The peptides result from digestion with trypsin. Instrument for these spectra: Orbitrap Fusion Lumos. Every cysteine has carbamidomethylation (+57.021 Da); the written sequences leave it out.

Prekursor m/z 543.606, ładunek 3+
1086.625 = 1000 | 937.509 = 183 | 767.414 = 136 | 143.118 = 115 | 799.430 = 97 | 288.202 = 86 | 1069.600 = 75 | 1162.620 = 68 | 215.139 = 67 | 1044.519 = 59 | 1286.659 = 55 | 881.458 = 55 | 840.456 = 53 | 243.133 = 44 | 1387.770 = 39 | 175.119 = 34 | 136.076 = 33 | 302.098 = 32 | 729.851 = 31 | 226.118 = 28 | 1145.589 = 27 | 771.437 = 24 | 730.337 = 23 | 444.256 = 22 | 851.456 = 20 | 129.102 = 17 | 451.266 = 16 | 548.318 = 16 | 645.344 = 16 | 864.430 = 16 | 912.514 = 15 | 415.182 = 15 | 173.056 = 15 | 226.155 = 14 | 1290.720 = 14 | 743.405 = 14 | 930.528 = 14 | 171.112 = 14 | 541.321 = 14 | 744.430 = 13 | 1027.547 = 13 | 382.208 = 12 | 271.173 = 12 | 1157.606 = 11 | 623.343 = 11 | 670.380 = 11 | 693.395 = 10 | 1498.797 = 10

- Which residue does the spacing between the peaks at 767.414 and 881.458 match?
  The step is 114.044; asparagine (N) has residue mass 114.043 and matches it.

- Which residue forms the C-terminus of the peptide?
  Residue: arginine (R).

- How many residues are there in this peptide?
  Number of residues: 14.

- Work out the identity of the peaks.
  175.119 (y1+ +R); 541.321 (y4+ +THK); 767.414 (y6+ +PE); 881.458 (y7+ +N); 1044.519 (y8+ +Y); 1157.606 (y9+ +L); 1286.659 (y10+ +E); 729.851 (y12++ +GD); 171.112 (b2+ +GI); 864.430 (y7-NH3+); 730.337 (b7-H2O+); 143.118 (a2+); 302.098 (internal GDE); 415.182 (internal IGDE); 136.076 (immonium Y)

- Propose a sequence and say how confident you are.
  - GIGDELYNPETHKR (99%)

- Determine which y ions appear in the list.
  y1, y4, y6, y7, y8, y9, y10 and y12.

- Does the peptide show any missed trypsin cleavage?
  Number missed: 1, directly after K13.